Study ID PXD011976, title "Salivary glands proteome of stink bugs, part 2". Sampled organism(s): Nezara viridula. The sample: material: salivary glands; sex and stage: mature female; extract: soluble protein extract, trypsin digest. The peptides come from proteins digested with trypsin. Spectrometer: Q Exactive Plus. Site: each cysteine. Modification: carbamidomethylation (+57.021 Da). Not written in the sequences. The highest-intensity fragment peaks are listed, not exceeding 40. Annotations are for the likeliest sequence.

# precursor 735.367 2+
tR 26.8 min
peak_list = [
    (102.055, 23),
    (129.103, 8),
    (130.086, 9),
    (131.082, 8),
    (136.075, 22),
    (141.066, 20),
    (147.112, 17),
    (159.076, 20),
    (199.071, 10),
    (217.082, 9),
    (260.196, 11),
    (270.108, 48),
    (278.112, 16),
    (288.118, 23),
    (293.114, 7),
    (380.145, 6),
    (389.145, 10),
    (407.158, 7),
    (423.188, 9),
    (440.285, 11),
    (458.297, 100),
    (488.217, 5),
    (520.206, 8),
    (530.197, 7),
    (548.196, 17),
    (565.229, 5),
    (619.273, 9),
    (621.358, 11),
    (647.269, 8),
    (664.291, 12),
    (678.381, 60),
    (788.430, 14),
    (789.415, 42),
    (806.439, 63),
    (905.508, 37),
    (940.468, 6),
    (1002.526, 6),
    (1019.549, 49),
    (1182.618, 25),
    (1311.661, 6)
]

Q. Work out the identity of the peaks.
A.
147.11 → y1 +K
260.20 → y2 +I
458.30 → y4 +PT
621.36 → y5 +Y
678.38 → y6 +G
806.44 → y7 +Q
905.51 → y8 +V
1019.55 → y9 +N
1182.62 → y10 +Y
1311.66 → y11 +E
159.08 → b2 +AS
288.12 → b3 +E
565.23 → b5 +YN
664.29 → b6 +V
129.10 → y1-H2O
130.09 → y1-NH3
440.29 → y4-H2O
788.43 → y7-H2O
789.42 → y7-NH3
1002.53 → y9-NH3
141.07 → b2-H2O
270.11 → b3-H2O
548.20 → b5-NH3
647.27 → b6-NH3
131.08 → a2
199.07 → internal SE-H2O
217.08 → internal SE
278.11 → internal YN
293.11 → internal EY
380.15 → internal SEY
389.15 → internal EYN-H2O
407.16 → internal EYN
102.06 → E immonium
136.08 → Y immonium

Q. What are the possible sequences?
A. ASEYNVQGYPTIK
Est. probability: 99%

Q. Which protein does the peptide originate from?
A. protein disulfide-isomerase (NEZAVI_LOCUS14255, A0A9P0HP00), residues 211 to 223.